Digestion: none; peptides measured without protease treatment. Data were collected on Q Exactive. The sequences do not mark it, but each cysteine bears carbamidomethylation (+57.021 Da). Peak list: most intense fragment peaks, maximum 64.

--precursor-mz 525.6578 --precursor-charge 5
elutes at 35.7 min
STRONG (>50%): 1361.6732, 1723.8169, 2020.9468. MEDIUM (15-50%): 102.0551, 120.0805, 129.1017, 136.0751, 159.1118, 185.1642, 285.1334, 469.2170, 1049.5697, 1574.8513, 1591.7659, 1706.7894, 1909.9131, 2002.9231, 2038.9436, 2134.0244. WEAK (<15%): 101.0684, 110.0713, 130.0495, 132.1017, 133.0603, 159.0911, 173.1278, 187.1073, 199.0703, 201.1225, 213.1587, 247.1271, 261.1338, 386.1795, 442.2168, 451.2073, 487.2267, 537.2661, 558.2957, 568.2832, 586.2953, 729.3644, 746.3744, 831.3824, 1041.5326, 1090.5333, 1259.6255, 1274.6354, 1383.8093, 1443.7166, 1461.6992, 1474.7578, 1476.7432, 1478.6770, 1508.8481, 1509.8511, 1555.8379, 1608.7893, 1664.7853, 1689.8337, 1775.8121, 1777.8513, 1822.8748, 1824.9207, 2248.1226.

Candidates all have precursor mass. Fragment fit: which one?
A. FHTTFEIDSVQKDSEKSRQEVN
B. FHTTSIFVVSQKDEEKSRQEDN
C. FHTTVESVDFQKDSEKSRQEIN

The answer is C.

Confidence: very high
Identified fragments: [(102.0551, "E immonium"), (110.0713, "H immonium"), (120.0805, "F immonium"), (133.0603, "y1"), (159.1118, "int. SV-CO"), (173.1278, "int. TV-CO"), (187.1073, "int. SV"), (201.1225, "int. TV"), (285.1334, "b2"), (386.1795, "b3"), (442.2168, "b8-H2O++"), (469.2170, "b4-H2O"), (487.2267, "b4"), (537.2661, "y9-NH3++"), (558.2957, "a5"), (568.2832, "b5-H2O"), (586.2953, "b5"), (746.3744, "y6"), (1090.5333, "y9"), (1443.7166, "y12-H2O"), (1591.7659, "y13-NH3"), (1608.7893, "y13"), (1706.7894, "y14-NH3"), (1723.8169, "y14"), (1822.8748, "y15"), (1909.9131, "y16"), (2020.9468, "y17-H2O"), (2038.9436, "y17")]